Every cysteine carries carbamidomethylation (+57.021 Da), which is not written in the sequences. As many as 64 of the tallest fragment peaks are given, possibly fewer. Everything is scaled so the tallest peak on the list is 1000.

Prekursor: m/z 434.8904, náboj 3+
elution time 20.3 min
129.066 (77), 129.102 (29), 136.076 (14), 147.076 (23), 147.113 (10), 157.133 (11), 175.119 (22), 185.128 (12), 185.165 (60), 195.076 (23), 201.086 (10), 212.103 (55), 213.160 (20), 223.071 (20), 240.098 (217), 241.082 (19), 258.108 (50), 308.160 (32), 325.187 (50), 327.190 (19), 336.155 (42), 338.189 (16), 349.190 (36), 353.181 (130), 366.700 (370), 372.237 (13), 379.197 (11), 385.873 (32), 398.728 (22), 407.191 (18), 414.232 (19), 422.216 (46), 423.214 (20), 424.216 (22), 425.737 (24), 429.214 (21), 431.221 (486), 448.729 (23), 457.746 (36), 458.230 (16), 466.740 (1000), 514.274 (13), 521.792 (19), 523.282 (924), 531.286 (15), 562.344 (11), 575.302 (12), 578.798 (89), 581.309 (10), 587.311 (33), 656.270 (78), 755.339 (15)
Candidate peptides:
* EQLAEGCRLAR, 99%
Modified residues: only the fixed ones | Calculated monoisotopic mass: 1301.6510 Da | Explained intensity: 81% | Order not fixed by the main ion series: C7-A10
Fragment ions: y1 (175.119); y5²⁺ (338.189); y6²⁺ (366.700); y7²⁺ (431.221); y8²⁺ (466.740); y9²⁺ (523.282); y9³⁺ (349.190); y10²⁺ (587.311); b2 (258.108); y7-H2O²⁺ (422.216); y8-NH3²⁺ (458.230); y9-H2O²⁺ (514.274); y10-NH3²⁺ (578.798); b2-H2O (240.098); b2-NH3 (241.082); b3-H2O (353.181); b4-H2O (424.216); precursor-NH3³⁺ (429.214); int LA-CO (157.133); int LA (185.128); int AE (201.086)

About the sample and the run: Peptide fragmentation: HCD. Origin: chemical peptide synthesis.